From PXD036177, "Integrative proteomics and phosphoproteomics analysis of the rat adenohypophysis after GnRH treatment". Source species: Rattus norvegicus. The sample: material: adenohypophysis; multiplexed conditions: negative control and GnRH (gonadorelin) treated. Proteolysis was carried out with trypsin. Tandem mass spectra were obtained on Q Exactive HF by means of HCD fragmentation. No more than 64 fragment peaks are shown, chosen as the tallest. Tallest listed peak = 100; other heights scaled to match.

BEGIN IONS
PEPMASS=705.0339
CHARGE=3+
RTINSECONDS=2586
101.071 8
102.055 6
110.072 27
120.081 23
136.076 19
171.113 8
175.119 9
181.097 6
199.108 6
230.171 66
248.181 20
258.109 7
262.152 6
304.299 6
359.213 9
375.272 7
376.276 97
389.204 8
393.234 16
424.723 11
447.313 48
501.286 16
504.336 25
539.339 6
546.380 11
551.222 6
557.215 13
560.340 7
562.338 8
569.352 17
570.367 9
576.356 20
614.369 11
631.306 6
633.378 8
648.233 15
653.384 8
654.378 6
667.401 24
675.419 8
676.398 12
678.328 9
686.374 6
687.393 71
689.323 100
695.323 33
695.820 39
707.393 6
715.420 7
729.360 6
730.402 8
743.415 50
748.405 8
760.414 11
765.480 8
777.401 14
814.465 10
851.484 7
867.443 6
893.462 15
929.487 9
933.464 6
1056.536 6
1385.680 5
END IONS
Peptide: [+229.1629]-GVDLEPTDQDFYQK[+229.1629]
Probability correct: 99%
Modified residues: a TMT 6/10/11-plex tag on the N-terminus and a TMT 6/10/11-plex tag on K14; Chemical formula: C89[13C]8H147N19[15N]2O31; Monoisotopic mass: 2112.0781 Da; Precursor mass error: +0.8 ppm; Intensity explained: 35%; Bond coverage: 9 of 13; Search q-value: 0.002; Measured neutral mass: 2112.080 Da; Order not shown by the fragments: G1-D3, P6-D8
Matched peaks:
| m/z | ion |
|---|---|
| 376.28 | y1 |
| 230.17 | whole tag |
| 743.42 | b5 |
| 504.34 | y2 |
| 667.40 | y3 |
| 120.08 | imm F |
| 136.08 | imm Y |
| 501.29 | b3 |
| 614.37 | b4 |
| 814.47 | y4 |
| 929.49 | y5 |
| 101.07 | imm Q |
| 715.42 | a5 |
| 102.06 | imm E |
| 1056.54 | b8 |